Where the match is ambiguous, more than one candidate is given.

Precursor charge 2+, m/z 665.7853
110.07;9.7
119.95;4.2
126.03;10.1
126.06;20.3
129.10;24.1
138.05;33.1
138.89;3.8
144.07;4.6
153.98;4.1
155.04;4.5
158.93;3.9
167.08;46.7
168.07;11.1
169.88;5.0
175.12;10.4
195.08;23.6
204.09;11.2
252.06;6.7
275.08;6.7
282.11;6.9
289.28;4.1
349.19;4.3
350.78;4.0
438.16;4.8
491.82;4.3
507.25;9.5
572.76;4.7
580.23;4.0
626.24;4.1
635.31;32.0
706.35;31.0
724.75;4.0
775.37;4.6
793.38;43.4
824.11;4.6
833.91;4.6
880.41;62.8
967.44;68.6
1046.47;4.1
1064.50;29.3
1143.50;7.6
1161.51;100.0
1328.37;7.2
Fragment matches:
175.12: y1 +R
349.19: y3 +SS
507.25: y5 +SA
635.31: y6 +Q
706.35: y7 +A
793.38: y8 +S
880.41: y9 +S
967.44: y10 +S
1064.50: y11 +P
775.37: y8-H2O
Peptide matches:
* VS(ph)PSSSAQSASSR (99%)
Modifications: phosphorylation on S2; Elemental formula: C48H84N17O25P; Error: -0.1 ppm; Share of listed intensity explained: 42%; Bonds covered: 9 of 12; Measured neutral mass: 1329.556 Da; Stretches of unproven order: V1-S2, S9-A10

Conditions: Organism(s): Exaiptasia diaphana. Sample details: material: whole anemones; extract: TiO2 phosphopeptide enrichment after high pH fractionation. Digestion: trypsin. Fragment m/z values are singly charged equivalents where a charge could be assigned, and as recorded otherwise.